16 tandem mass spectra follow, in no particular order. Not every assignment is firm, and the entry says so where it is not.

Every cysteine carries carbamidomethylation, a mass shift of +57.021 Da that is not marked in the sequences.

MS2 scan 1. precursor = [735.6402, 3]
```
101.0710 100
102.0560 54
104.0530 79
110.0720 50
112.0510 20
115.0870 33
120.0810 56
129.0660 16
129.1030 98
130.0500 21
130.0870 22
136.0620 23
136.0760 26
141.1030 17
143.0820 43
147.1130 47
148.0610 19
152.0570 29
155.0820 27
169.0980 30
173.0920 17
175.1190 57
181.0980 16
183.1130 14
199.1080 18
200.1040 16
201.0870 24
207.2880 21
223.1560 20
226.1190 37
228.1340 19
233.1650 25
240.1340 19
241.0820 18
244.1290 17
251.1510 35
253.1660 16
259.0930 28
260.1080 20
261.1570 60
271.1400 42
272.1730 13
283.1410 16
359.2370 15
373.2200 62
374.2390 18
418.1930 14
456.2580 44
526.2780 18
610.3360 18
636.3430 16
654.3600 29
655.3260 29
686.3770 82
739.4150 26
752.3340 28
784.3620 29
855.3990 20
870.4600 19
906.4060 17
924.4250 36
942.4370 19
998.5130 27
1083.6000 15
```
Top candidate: HLGFAEEASMGAAT[Phospho]PTT[Phospho]PTR
Reliability: 0.95
Fragment ions: 102.0560 E immonium | 104.0530 M immonium | 110.0720 H immonium | 120.0810 F immonium | 175.1190 y1 | 200.1040 int GAA | 223.1560 a2 | 251.1510 b2 | 260.1080 int MGA | 373.2200 y3 | 418.1930 y7-H3PO4 2+ | 456.2580 y4-H3PO4 | 526.2780 b5 | 654.3600 y6-H3PO4 | 655.3260 b6 | 752.3340 y6 | 784.3620 b7 | 855.3990 b8 | 906.4060 y8-H3PO4 | 924.4250 b9-H2O | 942.4370 b9

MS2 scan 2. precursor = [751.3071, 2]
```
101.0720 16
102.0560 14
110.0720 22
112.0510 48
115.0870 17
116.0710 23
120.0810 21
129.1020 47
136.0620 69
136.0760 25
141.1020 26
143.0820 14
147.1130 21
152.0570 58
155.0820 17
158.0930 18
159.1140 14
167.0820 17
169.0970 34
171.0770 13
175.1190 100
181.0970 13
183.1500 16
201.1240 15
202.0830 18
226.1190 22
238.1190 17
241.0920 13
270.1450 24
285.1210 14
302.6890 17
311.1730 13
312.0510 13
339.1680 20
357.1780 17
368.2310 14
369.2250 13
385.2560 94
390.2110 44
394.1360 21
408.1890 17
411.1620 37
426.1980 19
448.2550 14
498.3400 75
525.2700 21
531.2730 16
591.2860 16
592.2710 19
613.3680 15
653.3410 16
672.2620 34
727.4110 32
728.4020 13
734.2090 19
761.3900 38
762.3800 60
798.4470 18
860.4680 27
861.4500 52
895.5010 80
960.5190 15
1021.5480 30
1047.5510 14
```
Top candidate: SNT[Phospho]GS[Phospho]PANDLPLR
Reliability: 0.75
Runners-up: S[Phospho]NTGS[Phospho]PANDLPLR (prob. 0.20)
Fragment ions under the best match: 158.0930 y1-NH3 | 175.1190 y1 | 202.0830 b2 | 285.1210 b3-H3PO4 | 368.2310 y3-NH3 | 385.2560 y3 | 448.2550 y8 2+ | 498.3400 y4 | 613.3680 y5 | 727.4110 y6 | 798.4470 y7 | 895.5010 y8 | 1021.5480 y10-H3PO4

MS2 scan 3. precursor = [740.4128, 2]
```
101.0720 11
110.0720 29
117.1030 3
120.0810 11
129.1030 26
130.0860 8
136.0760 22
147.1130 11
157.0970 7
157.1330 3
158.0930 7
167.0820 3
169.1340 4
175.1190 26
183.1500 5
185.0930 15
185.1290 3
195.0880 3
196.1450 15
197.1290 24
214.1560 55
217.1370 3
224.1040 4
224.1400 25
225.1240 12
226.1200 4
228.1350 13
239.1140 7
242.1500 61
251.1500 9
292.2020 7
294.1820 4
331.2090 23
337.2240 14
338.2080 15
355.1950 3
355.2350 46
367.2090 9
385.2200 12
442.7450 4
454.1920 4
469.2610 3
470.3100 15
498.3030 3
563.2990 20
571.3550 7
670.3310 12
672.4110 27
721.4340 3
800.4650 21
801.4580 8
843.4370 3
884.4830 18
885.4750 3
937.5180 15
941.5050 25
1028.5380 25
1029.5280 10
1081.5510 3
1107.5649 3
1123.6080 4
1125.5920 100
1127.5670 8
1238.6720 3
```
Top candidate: QLLPSGPDTTPVVR
Reliability: 0.99
Fragment ions: 101.0720 a1 | 157.0970 int PS-CO | 158.0930 y1-NH3 | 167.0820 int PS-H2O | 169.1340 int PV-CO | 175.1190 y1 | 185.0930 int PS | 197.1290 int PV | 214.1560 a2 | 224.1400 b2-H2O | 225.1240 b2-NH3 | 242.1500 b2 | 337.2240 b3-H2O | 338.2080 b3-NH3 | 355.1950 int LPSG | 355.2350 b3 | 442.7450 y8 2+ | 454.1920 int PSGPD | 470.3100 y4 | 563.2990 y11 2+ | 571.3550 y5 | 672.4110 y6 | 884.4830 y8 | 941.5050 y9 | 1028.5380 y10 | 1107.5649 b11 | 1125.5920 y11 | 1238.6720 y12

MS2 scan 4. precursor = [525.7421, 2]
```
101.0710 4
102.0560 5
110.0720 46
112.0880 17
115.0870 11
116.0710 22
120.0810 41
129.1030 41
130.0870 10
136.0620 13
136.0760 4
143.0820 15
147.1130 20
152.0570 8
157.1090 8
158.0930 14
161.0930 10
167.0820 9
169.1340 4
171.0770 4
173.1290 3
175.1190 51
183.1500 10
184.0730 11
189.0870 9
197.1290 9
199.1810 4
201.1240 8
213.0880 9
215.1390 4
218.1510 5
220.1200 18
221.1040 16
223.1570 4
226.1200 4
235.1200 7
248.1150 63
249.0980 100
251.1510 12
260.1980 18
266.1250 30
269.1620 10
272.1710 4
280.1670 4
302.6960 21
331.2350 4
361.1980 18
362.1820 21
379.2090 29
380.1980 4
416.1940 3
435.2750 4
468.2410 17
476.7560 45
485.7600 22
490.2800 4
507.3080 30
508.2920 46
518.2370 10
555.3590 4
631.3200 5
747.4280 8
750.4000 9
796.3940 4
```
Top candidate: RYS[Phospho]EIFR
Reliability: 0.95
Fragment ions: 102.0560 E immonium | 112.0880 R-NH3 immonium | 120.0810 F immonium | 136.0760 Y immonium | 157.1090 y1-H2O | 158.0930 y1-NH3 | 175.1190 y1 | 435.2750 y3 | 476.7560 precursor-H3PO4 2+ | 518.2370 b4-H3PO4 | 631.3200 b5-H3PO4 | 796.3940 y6-H3PO4

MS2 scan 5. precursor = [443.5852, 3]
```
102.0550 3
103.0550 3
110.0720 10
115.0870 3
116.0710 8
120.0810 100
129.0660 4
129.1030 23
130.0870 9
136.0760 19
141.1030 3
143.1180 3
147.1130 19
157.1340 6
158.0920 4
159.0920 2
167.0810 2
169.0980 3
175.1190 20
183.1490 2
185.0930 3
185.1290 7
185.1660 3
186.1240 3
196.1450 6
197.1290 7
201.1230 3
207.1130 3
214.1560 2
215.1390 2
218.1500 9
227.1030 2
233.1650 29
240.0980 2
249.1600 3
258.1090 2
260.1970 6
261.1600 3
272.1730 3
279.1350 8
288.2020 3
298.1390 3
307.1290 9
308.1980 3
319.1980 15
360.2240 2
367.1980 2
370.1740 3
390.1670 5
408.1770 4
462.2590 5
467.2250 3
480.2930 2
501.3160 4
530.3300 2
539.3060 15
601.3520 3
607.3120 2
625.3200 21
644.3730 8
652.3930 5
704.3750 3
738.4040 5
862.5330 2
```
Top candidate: SPNAPPLIGAVHR
Reliability: 0.90
Fragment ions: 110.0720 H immonium | 158.0920 y1-NH3 | 167.0810 b2-H2O | 175.1190 y1 | 185.0930 b2 | 370.1740 b4 | 467.2250 b5 | 480.2930 y9 2+ | 539.3060 y5 | 652.3930 y6 | 862.5330 y8

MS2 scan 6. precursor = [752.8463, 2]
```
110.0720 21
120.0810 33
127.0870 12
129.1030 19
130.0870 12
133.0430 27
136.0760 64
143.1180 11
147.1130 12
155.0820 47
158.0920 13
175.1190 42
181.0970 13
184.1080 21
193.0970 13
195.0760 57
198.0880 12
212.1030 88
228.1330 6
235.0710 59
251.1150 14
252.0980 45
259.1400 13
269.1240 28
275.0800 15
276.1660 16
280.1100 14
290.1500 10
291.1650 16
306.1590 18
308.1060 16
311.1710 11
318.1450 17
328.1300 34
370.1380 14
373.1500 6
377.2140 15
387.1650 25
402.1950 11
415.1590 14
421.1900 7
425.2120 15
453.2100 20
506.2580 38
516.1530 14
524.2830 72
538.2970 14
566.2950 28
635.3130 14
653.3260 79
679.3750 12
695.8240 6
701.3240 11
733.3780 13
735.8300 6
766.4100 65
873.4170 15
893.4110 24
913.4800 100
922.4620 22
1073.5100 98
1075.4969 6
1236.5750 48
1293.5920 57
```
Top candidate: NPGYCFIEFTTR
Reliability: 0.99
Fragment ions: 120.0810 F immonium | 127.0870 int PG-CO | 133.0430 C(cam) immonium | 136.0760 Y immonium | 155.0820 int PG | 158.0920 y1-NH3 | 175.1190 y1 | 184.1080 a2 | 195.0760 b2-NH3 | 212.1030 b2 | 251.1150 b3-H2O | 252.0980 b3-NH3 | 259.1400 y2-NH3 | 269.1240 b3 | 276.1660 y2 | 280.1100 int CF-CO | 308.1060 int CF | 318.1450 int PGY | 377.2140 y3 | 415.1590 b4-NH3 | 421.1900 int CFI | 524.2830 y4 | 635.3130 y5-H2O | 653.3260 y5 | 695.8240 y11 2+ | 766.4100 y6 | 913.4800 y7 | 1073.5100 y8 | 1236.5750 y9 | 1293.5920 y10

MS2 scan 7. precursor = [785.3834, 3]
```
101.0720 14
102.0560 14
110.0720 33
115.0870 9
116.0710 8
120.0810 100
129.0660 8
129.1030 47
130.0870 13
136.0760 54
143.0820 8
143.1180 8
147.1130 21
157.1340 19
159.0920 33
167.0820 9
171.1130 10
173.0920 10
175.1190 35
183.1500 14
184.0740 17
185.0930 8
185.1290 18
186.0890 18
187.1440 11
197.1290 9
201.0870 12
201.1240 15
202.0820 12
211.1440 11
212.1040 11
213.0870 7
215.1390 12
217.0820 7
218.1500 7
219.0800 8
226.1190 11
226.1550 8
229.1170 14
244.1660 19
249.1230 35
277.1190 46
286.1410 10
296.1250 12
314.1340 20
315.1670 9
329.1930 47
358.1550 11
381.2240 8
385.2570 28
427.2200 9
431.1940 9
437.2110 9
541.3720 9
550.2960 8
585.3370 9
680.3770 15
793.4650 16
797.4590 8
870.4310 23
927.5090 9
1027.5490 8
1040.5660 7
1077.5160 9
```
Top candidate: FEVEEPSEITEDGVLGELHPK
Reliability: 0.90
Fragment ions: 102.0560 E immonium | 110.0720 H immonium | 120.0810 F immonium | 129.1030 y1-H2O | 130.0870 y1-NH3 | 147.1130 y1 | 226.1550 y2-H2O | 244.1660 y2 | 249.1230 a2 | 277.1190 b2 | 296.1250 int EPS-H2O | 314.1340 int EPS | 381.2240 y3 | 427.2200 int PSEI | 680.3770 y6 | 793.4650 y7

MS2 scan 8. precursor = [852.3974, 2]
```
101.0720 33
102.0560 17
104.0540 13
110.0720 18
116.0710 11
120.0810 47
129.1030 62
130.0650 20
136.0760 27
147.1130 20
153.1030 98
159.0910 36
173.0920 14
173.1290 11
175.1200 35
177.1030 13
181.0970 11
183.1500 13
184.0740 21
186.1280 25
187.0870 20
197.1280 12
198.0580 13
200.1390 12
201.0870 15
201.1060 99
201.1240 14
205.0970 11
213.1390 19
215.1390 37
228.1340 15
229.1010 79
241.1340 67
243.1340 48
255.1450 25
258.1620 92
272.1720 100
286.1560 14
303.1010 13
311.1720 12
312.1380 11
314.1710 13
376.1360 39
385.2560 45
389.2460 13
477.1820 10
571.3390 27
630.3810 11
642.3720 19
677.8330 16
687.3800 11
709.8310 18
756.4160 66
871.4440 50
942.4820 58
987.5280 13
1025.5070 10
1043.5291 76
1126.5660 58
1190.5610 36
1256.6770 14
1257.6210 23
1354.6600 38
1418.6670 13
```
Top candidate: WVPMM[Oxidation]TADNAWLPR
Reliability: 0.90
Fragment ions: 104.0540 M immonium | 159.0910 W immonium | 175.1200 y1 | 255.1450 y2-NH3 | 258.1620 a2 | 272.1720 y2 | 286.1560 b2 | 376.1360 int PMM[Oxidation] | 385.2560 y3 | 477.1820 int PMM[Oxidation]T | 571.3390 y4 | 642.3720 y5 | 677.8330 y12-CH4SO 2+ | 709.8310 y12 2+ | 756.4160 y6 | 871.4440 y7 | 942.4820 y8 | 1043.5291 y9 | 1126.5660 y10-CH4SO | 1190.5610 y10 | 1354.6600 y12-CH4SO | 1418.6670 y12

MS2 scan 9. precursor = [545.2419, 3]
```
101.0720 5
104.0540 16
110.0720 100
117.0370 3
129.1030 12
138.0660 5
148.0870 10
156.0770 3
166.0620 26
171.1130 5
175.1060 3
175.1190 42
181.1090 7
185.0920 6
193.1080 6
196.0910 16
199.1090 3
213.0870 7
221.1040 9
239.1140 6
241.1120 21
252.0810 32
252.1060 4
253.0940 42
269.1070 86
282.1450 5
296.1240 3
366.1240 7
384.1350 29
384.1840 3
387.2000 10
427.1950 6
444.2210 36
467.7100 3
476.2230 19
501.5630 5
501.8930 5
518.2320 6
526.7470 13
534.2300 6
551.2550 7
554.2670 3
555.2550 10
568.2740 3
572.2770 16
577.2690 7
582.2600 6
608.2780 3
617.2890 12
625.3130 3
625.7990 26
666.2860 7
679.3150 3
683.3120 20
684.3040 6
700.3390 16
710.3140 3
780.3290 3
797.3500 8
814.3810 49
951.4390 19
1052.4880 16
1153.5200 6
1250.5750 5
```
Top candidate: MHDPTTHNQQGPDR
Reliability: 0.99
Fragment ions: 101.0720 Q immonium | 104.0540 M immonium | 110.0720 H immonium | 171.1130 int PT-CO | 175.1190 y1 | 185.0920 int DP-CO | 199.1090 int PT | 213.0870 int DP | 221.1040 int TH-H2O | 239.1140 int TH | 241.1120 a2 | 253.0940 int HD | 269.1070 b2 | 366.1240 b3-H2O | 384.1350 b3 | 387.2000 y3 | 427.1950 y4-NH3 | 444.2210 y4 | 467.7100 y8-NH3 2+ | 476.2230 y8 2+ | 501.5630 y13 3+ | 501.8930 y13 3+ M+1 | 518.2320 y9-NH3 2+ | 526.7470 y9 2+ | 551.2550 int PTTHN | 554.2670 y5-H2O | 555.2550 y5-NH3 | 572.2770 y5 | 577.2690 y10 2+ | 617.2890 y11-NH3 2+ | 625.7990 y11 2+ | 679.3150 int PTTHNQ | 683.3120 y12 2+ | 700.3390 y6 | 797.3500 y7-NH3 | 814.3810 y7 | 951.4390 y8 | 1052.4880 y9

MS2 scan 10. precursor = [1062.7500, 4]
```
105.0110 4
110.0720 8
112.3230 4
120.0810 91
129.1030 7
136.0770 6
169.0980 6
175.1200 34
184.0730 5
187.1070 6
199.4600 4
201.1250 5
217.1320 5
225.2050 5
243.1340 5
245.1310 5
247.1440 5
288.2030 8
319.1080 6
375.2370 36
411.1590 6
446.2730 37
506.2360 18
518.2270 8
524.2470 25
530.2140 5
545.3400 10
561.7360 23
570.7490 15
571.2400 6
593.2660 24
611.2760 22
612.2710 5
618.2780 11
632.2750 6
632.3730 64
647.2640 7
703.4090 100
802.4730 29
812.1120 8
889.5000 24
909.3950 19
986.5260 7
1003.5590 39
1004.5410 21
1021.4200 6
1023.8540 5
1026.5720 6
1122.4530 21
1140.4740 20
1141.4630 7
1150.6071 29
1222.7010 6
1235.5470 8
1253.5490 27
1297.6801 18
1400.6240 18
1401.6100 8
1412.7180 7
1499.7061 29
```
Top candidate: HGDTISPESDTLFVGNM[Oxidation]PFSADESVVSDFFNSVASVASLR
Reliability: 0.99
Fragment ions: 110.0720 H immonium | 120.0810 F immonium | 169.0980 int SV-H2O | 175.1200 y1 | 187.1070 int SV | 201.1250 int IS | 247.1440 int FV | 288.2030 y2 | 319.1080 int GNM[Oxidation] | 375.2370 y3 | 411.1590 b4 | 446.2730 y4 | 506.2360 b5-H2O | 518.2270 int PFSAD | 524.2470 b5 | 545.3400 y5 | 561.7360 b11-H2O 2+ | 570.7490 b11 2+ | 593.2660 b6-H2O | 611.2760 b6 | 618.2780 b12-H2O 2+ | 632.3730 y6 | 647.2640 int PFSADE | 703.4090 y7 | 802.4730 y8 | 889.5000 y9 | 909.3950 b17 2+ | 986.5260 y10-NH3 | 1003.5590 y10 | 1021.4200 b10-H2O | 1122.4530 b11-H2O | 1140.4740 b11 | 1150.6071 y11 | 1235.5470 b12-H2O | 1253.5490 b12 | 1297.6801 y12 | 1400.6240 b13 | 1412.7180 y13 | 1499.7061 b14

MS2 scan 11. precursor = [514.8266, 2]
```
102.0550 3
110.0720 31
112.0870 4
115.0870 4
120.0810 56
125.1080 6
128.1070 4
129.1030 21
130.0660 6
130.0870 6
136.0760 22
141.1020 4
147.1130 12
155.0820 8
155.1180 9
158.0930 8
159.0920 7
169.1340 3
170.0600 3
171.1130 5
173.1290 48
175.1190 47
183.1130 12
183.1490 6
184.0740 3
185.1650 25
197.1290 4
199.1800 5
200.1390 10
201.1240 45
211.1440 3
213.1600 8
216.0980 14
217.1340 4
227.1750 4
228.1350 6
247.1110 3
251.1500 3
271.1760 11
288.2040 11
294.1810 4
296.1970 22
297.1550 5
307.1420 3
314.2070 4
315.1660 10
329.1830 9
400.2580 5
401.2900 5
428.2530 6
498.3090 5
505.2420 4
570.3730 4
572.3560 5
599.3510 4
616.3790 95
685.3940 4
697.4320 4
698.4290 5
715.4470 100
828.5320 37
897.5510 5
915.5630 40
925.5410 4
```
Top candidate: LSIVTNILR
Reliability: 0.99
Fragment ions: 112.0870 R-NH3 immonium | 158.0930 y1-NH3 | 173.1290 a2 | 175.1190 y1 | 183.1130 b2-H2O | 185.1650 int IV-CO | 199.1800 int IL-CO | 200.1390 int NI-CO | 201.1240 b2 | 213.1600 int IV | 216.0980 int TN | 227.1750 int IL | 228.1350 int NI | 271.1760 y2-NH3 | 288.2040 y2 | 296.1970 b3-H2O | 297.1550 int VTN-H2O | 314.2070 b3 | 315.1660 int VTN | 329.1830 int TNI | 401.2900 y3 | 428.2530 int IVTN | 498.3090 y4-NH3 | 599.3510 y5-NH3 | 616.3790 y5 | 697.4320 y6-H2O | 715.4470 y6 | 828.5320 y7 | 897.5510 y8-H2O | 915.5630 y8

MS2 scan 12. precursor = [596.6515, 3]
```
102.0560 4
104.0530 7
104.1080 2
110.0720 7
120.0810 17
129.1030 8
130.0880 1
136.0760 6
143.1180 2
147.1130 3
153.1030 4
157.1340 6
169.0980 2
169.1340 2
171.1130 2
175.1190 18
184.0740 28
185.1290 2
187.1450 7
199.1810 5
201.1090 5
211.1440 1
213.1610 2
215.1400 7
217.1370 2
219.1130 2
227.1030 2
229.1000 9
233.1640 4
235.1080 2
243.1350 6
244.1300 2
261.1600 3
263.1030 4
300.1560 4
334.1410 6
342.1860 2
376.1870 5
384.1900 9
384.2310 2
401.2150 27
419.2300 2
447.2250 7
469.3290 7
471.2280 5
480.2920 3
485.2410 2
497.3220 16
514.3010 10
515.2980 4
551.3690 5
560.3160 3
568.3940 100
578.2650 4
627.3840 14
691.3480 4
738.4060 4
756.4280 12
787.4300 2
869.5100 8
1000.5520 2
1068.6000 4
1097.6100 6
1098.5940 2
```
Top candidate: IADFLMPMLELIPER
Reliability: 0.99
Fragment ions: 102.0560 E immonium | 104.0530 M immonium | 120.0810 F immonium | 157.1340 a2 | 175.1190 y1 | 185.1290 b2 | 201.1090 y3 2+ | 300.1560 b3 | 334.1410 int ADF | 342.1860 int LMP | 376.1870 int DFL | 384.1900 y3-NH3 | 401.2150 y3 | 419.2300 a4 | 447.2250 b4 | 471.2280 int PMLE | 514.3010 y4 | 627.3840 y5 | 691.3480 b6 | 756.4280 y6 | 869.5100 y7 | 1000.5520 y8 | 1097.6100 y9

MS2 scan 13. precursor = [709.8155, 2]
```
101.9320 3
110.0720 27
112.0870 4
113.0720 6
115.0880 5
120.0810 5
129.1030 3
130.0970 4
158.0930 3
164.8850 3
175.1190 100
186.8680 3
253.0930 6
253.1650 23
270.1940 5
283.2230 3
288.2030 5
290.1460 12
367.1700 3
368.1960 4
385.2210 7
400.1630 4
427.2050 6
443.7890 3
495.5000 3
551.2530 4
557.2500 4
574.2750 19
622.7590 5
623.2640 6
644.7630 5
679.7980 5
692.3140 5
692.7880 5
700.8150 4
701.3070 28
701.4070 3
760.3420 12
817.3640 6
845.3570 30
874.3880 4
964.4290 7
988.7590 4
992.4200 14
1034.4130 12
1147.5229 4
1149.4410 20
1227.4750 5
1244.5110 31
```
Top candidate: LRDCNGEFHDR
Reliability: 0.99
Fragment ions: 110.0720 H immonium | 112.0870 R-NH3 immonium | 120.0810 F immonium | 158.0930 y1-NH3 | 175.1190 y1 | 253.0930 int HD | 253.1650 b2-NH3 | 270.1940 b2 | 290.1460 y2 | 368.1960 b3-NH3 | 385.2210 b3 | 400.1630 int FHD | 427.2050 y3 | 557.2500 y4-NH3 | 574.2750 y4 | 622.7590 b10 2+ | 623.2640 b10 2+ M+1 | 644.7630 y10-NH3 2+ | 700.8150 precursor-H2O 2+ | 701.3070 precursor-NH3 2+ | 760.3420 y6 | 817.3640 a7 | 845.3570 b7 | 874.3880 y7 | 964.4290 a8 | 992.4200 b8 | 1034.4130 y8 | 1149.4410 y9 | 1227.4750 b10-NH3 | 1244.5110 b10

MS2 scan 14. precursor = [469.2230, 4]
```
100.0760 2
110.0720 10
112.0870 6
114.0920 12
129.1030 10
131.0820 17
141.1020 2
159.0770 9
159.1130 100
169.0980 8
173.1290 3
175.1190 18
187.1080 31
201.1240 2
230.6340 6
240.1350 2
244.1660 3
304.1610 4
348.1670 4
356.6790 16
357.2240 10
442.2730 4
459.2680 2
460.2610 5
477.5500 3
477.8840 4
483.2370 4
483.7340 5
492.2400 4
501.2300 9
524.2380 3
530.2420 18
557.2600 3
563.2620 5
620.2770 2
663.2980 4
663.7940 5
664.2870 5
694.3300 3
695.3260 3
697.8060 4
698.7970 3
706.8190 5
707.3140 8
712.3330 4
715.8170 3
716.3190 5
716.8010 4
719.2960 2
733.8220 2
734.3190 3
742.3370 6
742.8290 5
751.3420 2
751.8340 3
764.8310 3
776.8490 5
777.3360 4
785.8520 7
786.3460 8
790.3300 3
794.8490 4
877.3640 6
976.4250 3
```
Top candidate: SVVSASSASDRDHDRER
Reliability: 0.99
Fragment ions: 110.0720 H immonium | 112.0870 R-NH3 immonium | 131.0820 int SA-CO | 159.0770 int SA | 159.1130 a2 | 169.0980 b2-H2O | 175.1190 y1 | 187.1080 b2 | 230.6340 y3 2+ | 304.1610 y2 | 348.1670 y5-NH3 2+ | 356.6790 y5 2+ | 460.2610 y3 | 477.5500 y12 3+ | 477.8840 y12 3+ M+1 | 483.2370 y7-H2O 2+ | 483.7340 y7-NH3 2+ | 492.2400 y7 2+ | 501.2300 y13 3+ | 524.2380 b15 3+ | 530.2420 y14 3+ | 563.2620 y15 3+ | 620.2770 y10-NH3 2+ | 663.2980 y11-H2O 2+ | 663.7940 y11-NH3 2+ | 694.3300 y5-H2O | 695.3260 y5-NH3 | 698.7970 b14-H2O 2+ | 706.8190 y12-H2O 2+ | 707.3140 y12-NH3 2+ | 715.8170 y12 2+ | 716.3190 y12 2+ M+1 | 742.3370 y13-H2O 2+ | 742.8290 y13-NH3 2+ | 751.3420 y13 2+ | 776.8490 b15-H2O 2+ | 777.3360 b15-NH3 2+ | 785.8520 b15 2+ | 786.3460 y14-NH3 2+ | 794.8490 y14 2+

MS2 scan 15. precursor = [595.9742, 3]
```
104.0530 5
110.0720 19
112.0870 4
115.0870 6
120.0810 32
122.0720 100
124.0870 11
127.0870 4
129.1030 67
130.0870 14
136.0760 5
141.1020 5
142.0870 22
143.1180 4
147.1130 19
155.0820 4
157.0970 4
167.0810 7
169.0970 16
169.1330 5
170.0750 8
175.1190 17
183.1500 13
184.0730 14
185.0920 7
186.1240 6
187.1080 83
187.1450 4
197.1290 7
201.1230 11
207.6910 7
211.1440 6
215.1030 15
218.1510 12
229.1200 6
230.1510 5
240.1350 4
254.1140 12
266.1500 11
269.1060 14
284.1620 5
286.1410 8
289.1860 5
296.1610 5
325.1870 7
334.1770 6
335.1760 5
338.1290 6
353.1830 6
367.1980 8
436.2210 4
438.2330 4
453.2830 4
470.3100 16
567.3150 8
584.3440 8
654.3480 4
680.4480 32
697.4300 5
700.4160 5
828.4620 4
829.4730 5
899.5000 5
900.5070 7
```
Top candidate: MHS[Phospho]PVSSATKPIPVVR
Reliability: 0.70
Runners-up: MHSPVSSAT[Phospho]KPIPVVR (prob. 0.10); MHSPVSS[Phospho]ATKPIPVVR (prob. 0.05)
Fragment ions under the best match: 104.0530 M immonium | 110.0720 H immonium | 112.0870 R-NH3 immonium | 175.1190 y1 | 269.1060 b2 | 338.1290 b3-H3PO4 | 453.2830 y4-NH3 | 470.3100 y4 | 680.4480 y6

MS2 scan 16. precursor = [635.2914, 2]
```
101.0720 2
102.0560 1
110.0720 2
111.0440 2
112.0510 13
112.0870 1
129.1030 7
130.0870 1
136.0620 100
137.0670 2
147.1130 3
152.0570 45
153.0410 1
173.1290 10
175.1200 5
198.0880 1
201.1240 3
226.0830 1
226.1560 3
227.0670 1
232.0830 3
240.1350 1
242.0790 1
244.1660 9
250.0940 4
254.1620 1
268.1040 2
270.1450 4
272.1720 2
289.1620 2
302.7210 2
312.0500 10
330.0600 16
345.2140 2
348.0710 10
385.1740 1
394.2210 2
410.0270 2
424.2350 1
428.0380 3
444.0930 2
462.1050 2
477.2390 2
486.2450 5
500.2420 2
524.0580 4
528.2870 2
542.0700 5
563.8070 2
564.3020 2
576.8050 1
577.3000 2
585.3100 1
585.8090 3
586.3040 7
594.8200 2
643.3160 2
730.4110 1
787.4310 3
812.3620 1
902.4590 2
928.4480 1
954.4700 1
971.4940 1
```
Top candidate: SLS[Phospho]DGGAKETPK
Reliability: 0.98
Fragment ions: 102.0560 E immonium | 129.1030 y1-H2O | 130.0870 y1-NH3 | 147.1130 y1 | 173.1290 a2 | 201.1240 b2 | 226.1560 y2-H2O | 244.1660 y2 | 270.1450 b3-H3PO4 | 345.2140 y3 | 385.1740 b4-H3PO4 | 394.2210 y8 2+ | 486.2450 y10-H3PO4 2+ | 586.3040 precursor-H3PO4 2+ | 730.4110 y7 | 787.4310 y8 | 902.4590 y9

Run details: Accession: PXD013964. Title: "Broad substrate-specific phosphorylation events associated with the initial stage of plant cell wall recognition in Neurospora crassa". Sample source (organism): Neurospora crassa. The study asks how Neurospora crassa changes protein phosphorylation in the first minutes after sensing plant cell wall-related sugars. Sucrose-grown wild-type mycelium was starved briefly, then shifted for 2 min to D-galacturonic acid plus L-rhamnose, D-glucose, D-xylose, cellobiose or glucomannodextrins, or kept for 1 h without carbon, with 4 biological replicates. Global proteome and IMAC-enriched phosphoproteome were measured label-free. Digestion: trypsin. Data acquired on Q Exactive.